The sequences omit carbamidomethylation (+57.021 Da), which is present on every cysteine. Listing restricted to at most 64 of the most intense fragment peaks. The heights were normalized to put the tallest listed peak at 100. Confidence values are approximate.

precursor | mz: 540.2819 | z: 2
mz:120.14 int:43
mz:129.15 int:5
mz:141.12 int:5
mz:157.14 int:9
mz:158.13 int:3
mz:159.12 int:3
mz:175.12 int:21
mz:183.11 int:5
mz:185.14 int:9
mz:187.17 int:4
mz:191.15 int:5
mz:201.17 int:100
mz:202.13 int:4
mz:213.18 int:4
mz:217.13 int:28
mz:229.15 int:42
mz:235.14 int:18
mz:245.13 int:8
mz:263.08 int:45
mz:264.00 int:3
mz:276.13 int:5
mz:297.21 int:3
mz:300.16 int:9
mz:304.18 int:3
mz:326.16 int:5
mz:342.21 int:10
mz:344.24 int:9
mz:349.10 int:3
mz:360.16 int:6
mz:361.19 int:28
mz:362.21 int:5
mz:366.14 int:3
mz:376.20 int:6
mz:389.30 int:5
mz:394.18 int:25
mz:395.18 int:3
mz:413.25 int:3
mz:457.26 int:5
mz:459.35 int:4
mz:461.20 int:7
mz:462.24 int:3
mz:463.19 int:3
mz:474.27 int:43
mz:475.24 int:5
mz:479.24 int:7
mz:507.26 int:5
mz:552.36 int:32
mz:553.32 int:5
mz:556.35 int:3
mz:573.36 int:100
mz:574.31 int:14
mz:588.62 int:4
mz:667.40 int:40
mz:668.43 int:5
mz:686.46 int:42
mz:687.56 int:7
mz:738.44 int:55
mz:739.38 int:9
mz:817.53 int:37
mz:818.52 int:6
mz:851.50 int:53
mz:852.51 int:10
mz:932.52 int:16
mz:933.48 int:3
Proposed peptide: FDMIVLGER
Chance of being right: 99%
Monoisotopic mass: 1078.5481 Da
Explained intensity: 46%
Bond coverage: 8 of 8
Precursor neutral mass: 1078.549 Da
Order taken from the database: none
Ions assigned:
* 157.14 = y(1)-H2O
* 175.12 = y(1)
* 235.14 = a(2)
* 245.13 = b(2)-H2O
* 263.08 = b(2)
* 304.18 = y(2)
* 361.19 = y(3)
* 362.21 = y(3) isotope
* 366.14 = a(3)
* 376.20 = b(3)-H2O
* 394.18 = b(3)
* 395.18 = b(3) isotope
* 457.26 = y(4)-NH3
* 474.27 = y(4)
* 475.24 = y(4) isotope
* 479.24 = a(4)
* 507.26 = b(4)
* 556.35 = y(5)-NH3
* 573.36 = y(5)
* 574.31 = y(5) isotope
* 686.46 = y(6)
* 687.56 = y(6) isotope
* 817.53 = y(7)
* 818.52 = y(7) isotope
* 932.52 = y(8)
* 933.48 = y(8) isotope

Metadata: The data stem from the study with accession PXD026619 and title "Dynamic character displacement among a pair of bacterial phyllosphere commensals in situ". The study covers Rhizobium sp. Leaf68 and Sphingomonas sp. Leaf257. Proteins were subjected to digestion with trypsin. Acquired on Orbitrap Fusion with HCD. Fragment tolerance: 0.5 m/z.